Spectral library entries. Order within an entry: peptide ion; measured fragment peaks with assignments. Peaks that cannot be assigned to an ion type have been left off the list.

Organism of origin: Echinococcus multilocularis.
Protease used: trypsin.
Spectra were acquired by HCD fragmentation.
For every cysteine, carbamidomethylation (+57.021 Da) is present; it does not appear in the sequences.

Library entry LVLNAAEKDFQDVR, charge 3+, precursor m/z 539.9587
(115.0869 4.3) "internal AA-28"
(120.0808 10.3) "imm. F"
(143.0813 6.2) "internal AA"
(158.0924 11.2) "y1-17"
(175.1191 21.9) "y1"
(185.1649 84.8) "a2"
(186.0869 11.7) "internal NA"
(200.1390 3.9) "internal LN-28"
(201.0870 3.4) "internal AE"
(213.1598 33.0) "b2"
(228.1342 22.9) "internal LN"
(240.1335 9.1) "internal EK-18"
(257.1239 7.3) "internal NAA"
(257.1594 4.7) "y2-17"
(258.1448 3.2) "internal EK"
(274.1873 100.0) "y2"
(299.1711 18.5) "internal LNA"
(327.2030 3.3) "internal VLN"
(386.1649 4.5) "internal NAAE"
(389.2148 7.7) "y3"
(454.2355 4.7) "y7^2"
(517.2675 4.9) "y4"
(554.2761 4.4) "y9^2"
(589.7891 7.1) "y10^2"
(646.8155 7.6) "y11^2"
(664.3406 22.3) "y5"
(703.3514 6.5) "y12^2"
(703.8546 6.7) "y12^2 13C"
(779.3672 32.7) "y6"
(907.4616 20.9) "y7"
(1018.4855 3.0) "y8-18"
(1036.5009 17.6) "y8"
(1107.5398 14.4) "y9"
(1178.5690 5.4) "y10"
Reliability: very high, 99%

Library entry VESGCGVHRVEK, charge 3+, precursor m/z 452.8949
(102.0555 23.8) "imm. E"
(110.0718 29.9) "imm. H"
(129.1028 57.5) "y1-18"
(130.0870 19.6) "y1-17"
(133.0435 45.7) "imm. C(cam)"
(147.1130 22.8) "y1"
(201.1244 99.7) "a2"
(229.1183 39.6) "b2"
(521.2707 37.3) "y9^2"
(531.3260 25.1) "y4"
(564.7845 100.0) "y10^2"
(620.3016 29.8) "y11-18^2"
(629.3057 42.7) "y11^2"
(668.3849 63.2) "y5"
(824.4734 33.1) "y7"
Reliability: very high, 99%